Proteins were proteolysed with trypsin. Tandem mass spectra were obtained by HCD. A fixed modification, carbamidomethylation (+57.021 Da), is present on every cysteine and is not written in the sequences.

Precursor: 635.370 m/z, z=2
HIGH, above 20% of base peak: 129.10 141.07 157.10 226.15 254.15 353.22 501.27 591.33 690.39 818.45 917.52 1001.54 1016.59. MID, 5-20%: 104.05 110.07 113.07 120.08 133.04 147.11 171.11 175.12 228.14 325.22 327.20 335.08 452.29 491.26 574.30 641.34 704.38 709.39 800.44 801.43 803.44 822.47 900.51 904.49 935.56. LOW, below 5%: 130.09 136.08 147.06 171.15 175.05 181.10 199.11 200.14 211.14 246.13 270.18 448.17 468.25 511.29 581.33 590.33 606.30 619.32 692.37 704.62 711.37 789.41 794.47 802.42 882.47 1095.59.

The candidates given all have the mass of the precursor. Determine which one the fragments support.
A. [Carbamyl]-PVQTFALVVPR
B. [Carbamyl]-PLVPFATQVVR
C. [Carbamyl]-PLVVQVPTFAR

C
b and y ions that find a matching peak: 3 for A, 6 for B and 10 for C.

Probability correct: 0.99
Ion assignments:
mz,ion
113.07,a1
120.08,F immonium
141.07,b1
171.11,internal PT-28
175.12,y1
181.10,internal PT-18
199.11,internal PT
200.14,internal VQ-28
226.15,a2
228.14,internal VQ
254.15,b2
325.22,a3
327.20,internal VVQ
353.22,b3
452.29,b4
574.30,y5-17
591.33,y5
690.39,y6
800.44,y7-18
801.43,y7-17
818.45,y7
917.52,y8
1016.59,y9